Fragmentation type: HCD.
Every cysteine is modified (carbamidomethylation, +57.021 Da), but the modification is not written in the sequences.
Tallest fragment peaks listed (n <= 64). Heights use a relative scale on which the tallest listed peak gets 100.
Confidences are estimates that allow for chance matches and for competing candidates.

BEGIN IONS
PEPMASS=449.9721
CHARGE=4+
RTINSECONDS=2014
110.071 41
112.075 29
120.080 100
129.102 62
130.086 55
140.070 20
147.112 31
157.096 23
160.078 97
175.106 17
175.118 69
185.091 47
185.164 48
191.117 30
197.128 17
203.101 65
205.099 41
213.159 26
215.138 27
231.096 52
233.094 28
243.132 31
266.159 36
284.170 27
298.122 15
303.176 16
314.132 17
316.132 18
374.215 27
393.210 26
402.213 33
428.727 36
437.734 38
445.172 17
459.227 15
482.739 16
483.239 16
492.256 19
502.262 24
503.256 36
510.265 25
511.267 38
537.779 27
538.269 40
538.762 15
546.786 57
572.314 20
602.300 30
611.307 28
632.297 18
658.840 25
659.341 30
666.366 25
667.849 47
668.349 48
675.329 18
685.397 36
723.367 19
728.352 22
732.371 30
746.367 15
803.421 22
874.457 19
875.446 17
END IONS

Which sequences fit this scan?
MTTELEAFAHRPEHK
Match confidence: firm

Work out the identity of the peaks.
[(110.071, "Imm-H"), (120.080, "Imm-F"), (129.102, "y1-H2O"), (130.086, "y1-NH3"), (147.112, "y1"), (175.106, "int TT-CO"), (185.091, "int TT-H2O"), (203.101, "int TT"), (205.099, "a2"), (215.138, "int EL-CO"), (231.096, "int TE"), (233.094, "b2"), (243.132, "int EL"), (266.159, "y2-H2O"), (284.170, "y2"), (316.132, "b3-H2O"), (393.210, "y6-H2O(2+)"), (402.213, "y6(2+)"), (428.727, "y7-H2O(2+)"), (437.734, "y7(2+)"), (445.172, "b4-H2O"), (492.256, "y4-H2O"), (502.262, "y8-H2O(2+)"), (510.265, "y4"), (511.267, "y8(2+)"), (537.779, "y9-H2O(2+)"), (538.269, "y9-NH3(2+)"), (546.786, "y9(2+)"), (602.300, "y10-H2O(2+)"), (611.307, "y10(2+)"), (658.840, "y11-H2O(2+)"), (659.341, "y11-NH3(2+)"), (666.366, "y5"), (667.849, "y11(2+)"), (668.349, "y11(2+) M+1"), (723.367, "y12-H2O(2+)"), (732.371, "y12(2+)"), (803.421, "y6"), (874.457, "y7")]

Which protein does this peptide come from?
Caspase-1 (CASP1, P29466), residues 211 to 225.

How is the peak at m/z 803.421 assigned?
m/z 803.421 corresponds to y6, i.e. the last 6 residues (HRPEHK), charge 1+.